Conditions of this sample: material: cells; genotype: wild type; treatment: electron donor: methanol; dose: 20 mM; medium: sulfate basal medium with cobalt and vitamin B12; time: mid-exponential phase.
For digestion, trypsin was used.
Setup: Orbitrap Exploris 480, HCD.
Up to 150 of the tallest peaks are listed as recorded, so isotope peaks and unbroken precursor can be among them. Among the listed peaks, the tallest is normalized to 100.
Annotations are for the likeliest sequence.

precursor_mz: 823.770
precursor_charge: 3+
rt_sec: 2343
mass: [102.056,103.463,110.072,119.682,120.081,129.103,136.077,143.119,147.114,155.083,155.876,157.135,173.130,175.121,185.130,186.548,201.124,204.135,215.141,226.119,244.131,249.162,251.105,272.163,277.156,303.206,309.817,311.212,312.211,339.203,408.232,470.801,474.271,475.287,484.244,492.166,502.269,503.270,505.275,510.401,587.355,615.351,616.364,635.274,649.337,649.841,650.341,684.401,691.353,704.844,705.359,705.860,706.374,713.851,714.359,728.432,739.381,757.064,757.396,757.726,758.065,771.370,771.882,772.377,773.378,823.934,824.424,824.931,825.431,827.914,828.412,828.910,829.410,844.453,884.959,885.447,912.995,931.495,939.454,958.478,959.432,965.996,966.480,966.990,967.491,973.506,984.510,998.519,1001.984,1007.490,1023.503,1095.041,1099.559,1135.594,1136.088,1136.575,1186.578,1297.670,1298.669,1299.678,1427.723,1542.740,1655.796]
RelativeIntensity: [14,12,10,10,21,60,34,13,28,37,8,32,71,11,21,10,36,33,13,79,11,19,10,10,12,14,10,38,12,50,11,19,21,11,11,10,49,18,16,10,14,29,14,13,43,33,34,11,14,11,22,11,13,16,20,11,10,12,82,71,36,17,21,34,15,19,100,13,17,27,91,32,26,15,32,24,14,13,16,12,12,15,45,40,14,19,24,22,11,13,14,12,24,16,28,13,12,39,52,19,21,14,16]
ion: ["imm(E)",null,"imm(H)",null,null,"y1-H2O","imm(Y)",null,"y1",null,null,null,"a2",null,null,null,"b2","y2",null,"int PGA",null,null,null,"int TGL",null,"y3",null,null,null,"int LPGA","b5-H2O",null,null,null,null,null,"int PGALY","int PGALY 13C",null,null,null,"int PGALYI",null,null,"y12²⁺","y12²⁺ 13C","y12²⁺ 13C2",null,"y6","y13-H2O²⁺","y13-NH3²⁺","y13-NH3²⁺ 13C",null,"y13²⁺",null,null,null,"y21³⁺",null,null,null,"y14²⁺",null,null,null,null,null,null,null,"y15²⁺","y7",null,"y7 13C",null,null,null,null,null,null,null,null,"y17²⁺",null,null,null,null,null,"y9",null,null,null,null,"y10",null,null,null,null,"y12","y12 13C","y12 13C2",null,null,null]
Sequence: SLPGALYILDEPTTGLHMQEVGK
Est. probability: 99%
Modified residues: none
Formula: C110H177N27O35S
Intensity explained: 44%
Backbone bonds with an ion: 13 of 22
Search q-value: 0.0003
Measured neutral mass: 2468.288 Da